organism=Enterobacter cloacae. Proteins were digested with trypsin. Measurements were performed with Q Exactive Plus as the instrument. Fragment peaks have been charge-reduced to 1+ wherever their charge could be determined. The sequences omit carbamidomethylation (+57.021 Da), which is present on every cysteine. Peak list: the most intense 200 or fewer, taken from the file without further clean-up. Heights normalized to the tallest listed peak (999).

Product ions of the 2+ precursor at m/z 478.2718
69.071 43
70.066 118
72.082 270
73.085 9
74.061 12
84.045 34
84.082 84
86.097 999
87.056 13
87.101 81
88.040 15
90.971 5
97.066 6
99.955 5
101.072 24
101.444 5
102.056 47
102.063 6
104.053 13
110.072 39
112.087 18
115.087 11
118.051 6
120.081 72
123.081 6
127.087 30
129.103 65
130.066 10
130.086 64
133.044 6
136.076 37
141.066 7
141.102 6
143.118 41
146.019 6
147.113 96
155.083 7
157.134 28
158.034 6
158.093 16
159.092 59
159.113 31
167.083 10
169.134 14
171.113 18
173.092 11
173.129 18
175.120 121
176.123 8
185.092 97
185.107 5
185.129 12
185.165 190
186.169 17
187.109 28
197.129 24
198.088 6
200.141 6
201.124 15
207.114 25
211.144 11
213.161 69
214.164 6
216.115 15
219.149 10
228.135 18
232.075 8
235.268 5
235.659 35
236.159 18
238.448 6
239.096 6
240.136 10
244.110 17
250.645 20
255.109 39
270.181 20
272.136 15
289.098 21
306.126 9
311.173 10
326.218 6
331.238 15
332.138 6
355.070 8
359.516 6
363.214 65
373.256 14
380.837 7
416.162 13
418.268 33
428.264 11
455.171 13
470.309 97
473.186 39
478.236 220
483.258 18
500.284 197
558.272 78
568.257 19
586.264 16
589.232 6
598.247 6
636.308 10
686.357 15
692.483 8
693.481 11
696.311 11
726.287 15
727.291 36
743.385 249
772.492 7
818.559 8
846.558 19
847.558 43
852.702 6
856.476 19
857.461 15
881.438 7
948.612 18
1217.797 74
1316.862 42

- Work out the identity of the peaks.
  y1 175.120, y4 500.284, y4^2+ 250.645, y5 686.357, y6 743.385, y7 856.476, b2 213.161, b3 270.181, y1-NH3 158.093, y2-H2O 272.136, y4-NH3 483.258, a2 185.165, internal LG-CO 143.118, internal LG 171.113, internal PL 211.144, internal GW-CO 216.115, internal GW 244.110, imm. P 70.066, imm. V 72.082, imm. L/I 86.097, imm. D 88.040, imm. R-NH3 112.087, imm. W 159.092, imm. V isotope 73.085, imm. L/I isotope 87.101, y1 isotope 176.123, a2 isotope 186.169, b2 isotope 214.164

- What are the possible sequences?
    VLGWPLDR (confidence 95%)

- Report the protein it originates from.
  Ribulokinase (araB, A0A330GAP9), residues 348 to 355.

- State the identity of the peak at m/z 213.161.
  m/z 213.161 is due to b2, that is, the first 2 residues (VL), charge 1+.

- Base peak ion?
  The ion imm. L/I accounts for m/z 86.097: the immonium ion of leucine or isoleucine.